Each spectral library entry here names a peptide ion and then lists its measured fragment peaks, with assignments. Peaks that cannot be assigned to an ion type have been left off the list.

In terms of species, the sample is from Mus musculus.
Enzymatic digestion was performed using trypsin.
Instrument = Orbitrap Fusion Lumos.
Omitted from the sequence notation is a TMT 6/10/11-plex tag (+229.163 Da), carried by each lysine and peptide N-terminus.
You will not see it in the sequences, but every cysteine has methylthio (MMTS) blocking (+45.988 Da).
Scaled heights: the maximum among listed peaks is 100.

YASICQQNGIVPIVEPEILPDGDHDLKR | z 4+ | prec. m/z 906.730
183.15	55	int PI-CO
211.14	57	int PI
227.10	28	int EP
230.17	12	intact tag
278.06	14	int CQ
310.21	39	int IVP
340.19	34	int PEI
439.26	37	int PIVE
449.28	18	y5++
464.27	15	b2
535.30	25	y7++
551.30	36	b3
636.39	13	a4
641.34	24	y9++
641.84	24	y9++ iso1
645.46	29	y3
646.38	16	b4-H2O
664.39	100	b4
697.88	15	y10++
813.38	54	b5
867.47	85	y13++
897.55	48	y5
931.99	13	y14++
941.44	50	b6
981.53	12	y15++
982.03	25	y15++ iso1
1069.50	24	b7
1069.59	34	y7
1086.60	36	y17++
1087.10	77	y17++ iso1
1240.56	30	b9
1281.67	45	y9
1353.65	14	b10
1394.76	14	y10
ID confidence: firm